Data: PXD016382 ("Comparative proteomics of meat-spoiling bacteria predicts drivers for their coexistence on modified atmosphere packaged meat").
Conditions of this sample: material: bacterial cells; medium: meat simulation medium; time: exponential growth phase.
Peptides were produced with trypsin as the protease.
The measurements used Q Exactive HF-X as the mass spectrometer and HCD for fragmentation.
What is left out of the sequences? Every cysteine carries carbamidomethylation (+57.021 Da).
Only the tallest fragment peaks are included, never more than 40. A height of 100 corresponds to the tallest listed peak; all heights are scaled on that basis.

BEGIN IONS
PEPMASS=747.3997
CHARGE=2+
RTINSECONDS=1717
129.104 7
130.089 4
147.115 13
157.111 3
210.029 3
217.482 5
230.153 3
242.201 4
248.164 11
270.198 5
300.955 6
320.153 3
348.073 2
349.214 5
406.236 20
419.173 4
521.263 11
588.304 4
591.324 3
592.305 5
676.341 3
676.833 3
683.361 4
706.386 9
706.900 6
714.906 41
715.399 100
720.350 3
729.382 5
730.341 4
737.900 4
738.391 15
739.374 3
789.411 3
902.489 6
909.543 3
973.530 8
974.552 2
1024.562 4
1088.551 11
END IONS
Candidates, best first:
1) RIPSSM[Oxidation]TIAN[Deamidated]GTTK 0.98
Modified residues: oxidation on M6 and deamidation on N10
Precursor error: +19.6 ppm
Backbone bonds with an ion: 7 of 13
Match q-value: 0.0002
Organism: Brochothrix thermosphacta
Neutral mass: 1492.785 Da
Peak assignments: y1-H2O (129.104), y1-NH3 (130.089), y1 (147.115), y2-H2O (230.153), a2 (242.201), y2 (248.164), b2 (270.198), y3 (349.214), y4 (406.236), y5 (521.263), y6 (592.305), parent-CH4SO^2 (715.399), parent-H2O^2 (738.391), y8-NH3 (789.411), b8 (902.489), b9 (973.530), b10-CH4SO (1024.562), b10 (1088.551)